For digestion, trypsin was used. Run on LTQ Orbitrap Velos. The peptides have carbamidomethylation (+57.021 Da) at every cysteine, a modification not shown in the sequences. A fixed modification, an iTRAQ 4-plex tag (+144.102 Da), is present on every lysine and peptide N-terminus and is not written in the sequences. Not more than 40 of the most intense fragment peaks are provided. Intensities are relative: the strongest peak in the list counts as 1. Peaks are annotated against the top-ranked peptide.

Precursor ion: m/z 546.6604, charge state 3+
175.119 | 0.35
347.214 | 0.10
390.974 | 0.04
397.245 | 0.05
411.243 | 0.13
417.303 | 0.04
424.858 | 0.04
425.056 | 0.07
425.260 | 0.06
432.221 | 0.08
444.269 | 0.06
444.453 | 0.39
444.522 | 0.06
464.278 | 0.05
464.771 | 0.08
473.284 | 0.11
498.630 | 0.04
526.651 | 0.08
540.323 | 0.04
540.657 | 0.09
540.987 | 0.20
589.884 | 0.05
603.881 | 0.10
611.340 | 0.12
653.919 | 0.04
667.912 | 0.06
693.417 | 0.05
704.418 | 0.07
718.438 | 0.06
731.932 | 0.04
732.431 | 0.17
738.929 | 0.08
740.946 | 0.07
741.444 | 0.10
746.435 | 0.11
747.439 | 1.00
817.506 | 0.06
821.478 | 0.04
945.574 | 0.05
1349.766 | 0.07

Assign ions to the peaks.
175.119: y1+
347.214: b3++
411.243: b4++
417.303: b1+
432.221: y3+
464.278: y6-H2O++
464.771: y6-NH3++
473.284: y6++
540.657: p-H2O+++
540.987: p-NH3+++
603.881: b6++
611.340: y8++
667.912: b7++
693.417: b3+
704.418: y4+
732.431: b8++
817.506: y5+
821.478: b4+

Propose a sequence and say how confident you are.
* KFEQLKQER (almost certain)

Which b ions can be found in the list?
b1, b3, b4, b6, b7 and b8.